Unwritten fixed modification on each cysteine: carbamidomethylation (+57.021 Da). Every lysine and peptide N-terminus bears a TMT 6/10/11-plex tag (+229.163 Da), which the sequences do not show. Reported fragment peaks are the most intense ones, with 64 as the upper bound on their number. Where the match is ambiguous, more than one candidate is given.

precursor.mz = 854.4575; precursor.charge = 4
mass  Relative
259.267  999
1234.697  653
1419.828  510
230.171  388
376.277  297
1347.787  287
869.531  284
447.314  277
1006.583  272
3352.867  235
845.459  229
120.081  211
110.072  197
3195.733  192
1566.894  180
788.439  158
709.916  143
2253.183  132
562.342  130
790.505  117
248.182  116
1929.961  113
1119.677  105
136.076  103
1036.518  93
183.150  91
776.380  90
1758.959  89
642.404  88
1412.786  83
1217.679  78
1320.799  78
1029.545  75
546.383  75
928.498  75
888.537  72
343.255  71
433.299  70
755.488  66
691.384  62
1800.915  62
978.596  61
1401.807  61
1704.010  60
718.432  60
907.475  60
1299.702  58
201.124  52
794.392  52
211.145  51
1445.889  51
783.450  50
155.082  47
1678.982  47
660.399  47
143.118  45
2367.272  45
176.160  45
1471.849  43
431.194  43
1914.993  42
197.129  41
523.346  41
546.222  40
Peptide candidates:
1) LIGELNHIDLAFLPIGDNFTM(+15.99)GPEDAK (0.99)
PTMs: oxidation on M21
Chemical formula: C149[13C]8H246N34[15N]2O46S
Mass error: +1.8 ppm
Intensity explained: 52%
Protein's organism: Bacillus subtilis
Measured neutral mass: 3413.801 Da
Labelled peaks: 1234.697 = b9, 230.171 = intact tag, 376.277 = y1, 1347.787 = b10, 869.531 = b6, 447.314 = y2, 1006.583 = b7, 845.459 = y6, 120.081 = immonium F, 110.072 = immonium H, 788.439 = y5, 709.916 = b11++, 562.342 = y3, 1119.677 = b8, 183.150 = int. LP-CO, 642.404 = b4, 1217.679 = b9-NH3, 1029.545 = y8-CH4SO, 928.498 = y7-CH4SO, 343.255 = b1, 755.488 = b5, 691.384 = y4, 978.596 = a7, 1401.807 = b11-NH3, 211.145 = int. LP, 783.450 = b12++, 155.082 = int. GP, 1678.982 = b13

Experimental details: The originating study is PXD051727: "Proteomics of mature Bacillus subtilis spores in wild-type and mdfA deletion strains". organism=Bacillus subtilis PY79. The study asks how metabolic differentiation during sporulation, which depends on the mdfA (yjbA) gene, affects the proteome of mature Bacillus subtilis spores. Wild-type and mdfA deletion spores were labelled with two TMT10plex tags (129C and 130N), combined, and split into eight high-pH reversed-phase fractions. The sample: strain: PY79; material: mature spores; extract: high pH reversed-phase peptide fraction; fraction: 5. The digestion used trypsin. The measurements were made on Orbitrap Fusion.